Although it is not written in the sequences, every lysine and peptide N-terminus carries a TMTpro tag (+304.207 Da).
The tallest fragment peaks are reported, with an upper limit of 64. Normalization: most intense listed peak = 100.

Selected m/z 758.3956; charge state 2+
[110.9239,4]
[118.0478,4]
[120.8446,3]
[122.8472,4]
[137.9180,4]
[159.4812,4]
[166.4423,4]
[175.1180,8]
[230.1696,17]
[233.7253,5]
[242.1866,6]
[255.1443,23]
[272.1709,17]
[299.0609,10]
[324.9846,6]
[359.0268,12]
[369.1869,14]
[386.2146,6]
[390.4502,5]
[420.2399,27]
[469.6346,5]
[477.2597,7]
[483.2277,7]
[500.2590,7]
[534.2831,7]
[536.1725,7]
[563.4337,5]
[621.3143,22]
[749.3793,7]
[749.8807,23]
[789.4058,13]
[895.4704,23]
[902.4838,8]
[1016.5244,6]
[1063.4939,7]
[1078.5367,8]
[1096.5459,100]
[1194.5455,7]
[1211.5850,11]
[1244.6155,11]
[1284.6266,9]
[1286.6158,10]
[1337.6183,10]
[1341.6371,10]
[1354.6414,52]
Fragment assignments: y(11) = 1096.5459, b(1) = 420.2399, y(8) = 895.4704, y(2)-NH3 = 255.1443, precursor-NH3++ = 749.8807, b(4) = 621.3143, y(2) = 272.1709, y(3)-NH3 = 369.1869, b(6) = 789.4058, b(10) = 1244.6155, y(11)-H2O = 1078.5367, b(7) = 902.4838, y(1) = 175.1180, b(3) = 534.2831, b(2) = 477.2597, y(4)-NH3 = 483.2277, precursor-H2O++ = 749.3793, y(4) = 500.2590, y(3) = 386.2146, b(8) = 1016.5244
Leading candidate: N(+0.98)GGSPALNNNPR
How sure: high, 99%
Chemical formula: C56[13C]7H103N19[15N]2O22
Error: +0.3 ppm
Cleavages seen: 10 of 11
Source protein: Phospholipid phosphatase 3 (Plpp3, Q99JY8)
Position in protein: 16-27
Observed mass: 1514.777 Da
Order not shown by the fragments: P5-A6

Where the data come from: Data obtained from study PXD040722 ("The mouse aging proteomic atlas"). Material from Mus musculus was analysed. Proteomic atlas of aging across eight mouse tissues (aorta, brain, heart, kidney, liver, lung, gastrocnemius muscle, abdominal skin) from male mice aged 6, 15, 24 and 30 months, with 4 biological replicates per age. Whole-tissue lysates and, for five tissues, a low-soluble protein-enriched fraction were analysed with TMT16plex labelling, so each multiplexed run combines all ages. Sample details: strain: C57BL/6J; genotype: wild type; mixed in run: ages 6, 15, 24 and 30 months. Digestion protease: trypsin. Spectra were acquired on Orbitrap Fusion Lumos.